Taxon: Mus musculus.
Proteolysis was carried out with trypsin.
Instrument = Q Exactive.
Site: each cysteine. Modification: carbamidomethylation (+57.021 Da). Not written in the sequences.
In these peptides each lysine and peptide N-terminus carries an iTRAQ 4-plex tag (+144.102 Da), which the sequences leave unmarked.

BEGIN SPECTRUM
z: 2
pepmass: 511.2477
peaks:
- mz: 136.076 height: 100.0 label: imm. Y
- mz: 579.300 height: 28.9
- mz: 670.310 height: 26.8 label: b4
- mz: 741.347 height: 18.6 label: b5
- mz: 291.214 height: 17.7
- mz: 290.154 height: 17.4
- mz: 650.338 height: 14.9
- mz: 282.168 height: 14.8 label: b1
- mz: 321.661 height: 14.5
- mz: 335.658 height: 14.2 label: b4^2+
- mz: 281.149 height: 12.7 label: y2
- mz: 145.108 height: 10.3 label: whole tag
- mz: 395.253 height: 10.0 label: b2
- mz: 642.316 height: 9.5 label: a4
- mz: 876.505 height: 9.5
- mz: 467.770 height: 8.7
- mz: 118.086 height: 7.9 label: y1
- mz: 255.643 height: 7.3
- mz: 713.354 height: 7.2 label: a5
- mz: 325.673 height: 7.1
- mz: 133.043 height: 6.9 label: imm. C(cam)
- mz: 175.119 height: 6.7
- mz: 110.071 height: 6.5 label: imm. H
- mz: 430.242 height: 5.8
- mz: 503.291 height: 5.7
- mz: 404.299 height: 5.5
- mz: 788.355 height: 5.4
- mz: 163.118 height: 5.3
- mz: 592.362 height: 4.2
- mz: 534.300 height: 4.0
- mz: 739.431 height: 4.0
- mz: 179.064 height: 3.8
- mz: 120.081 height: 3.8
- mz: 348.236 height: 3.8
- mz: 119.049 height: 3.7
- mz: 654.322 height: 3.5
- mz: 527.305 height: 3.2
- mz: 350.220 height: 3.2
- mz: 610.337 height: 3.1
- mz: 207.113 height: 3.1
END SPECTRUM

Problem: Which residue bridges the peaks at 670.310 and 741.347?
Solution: The peaks are 71.037 apart, matching alanine (A) with residue mass 71.037.

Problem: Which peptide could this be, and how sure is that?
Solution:
* HIDCAYV 0.95

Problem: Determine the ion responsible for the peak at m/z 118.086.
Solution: m/z 118.086 corresponds to y1, i.e. the last residue (V), charge 1+.

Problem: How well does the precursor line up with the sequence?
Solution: The calculated m/z is 511.2483, so the error is -1.2 ppm.

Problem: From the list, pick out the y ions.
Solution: y1 and y2.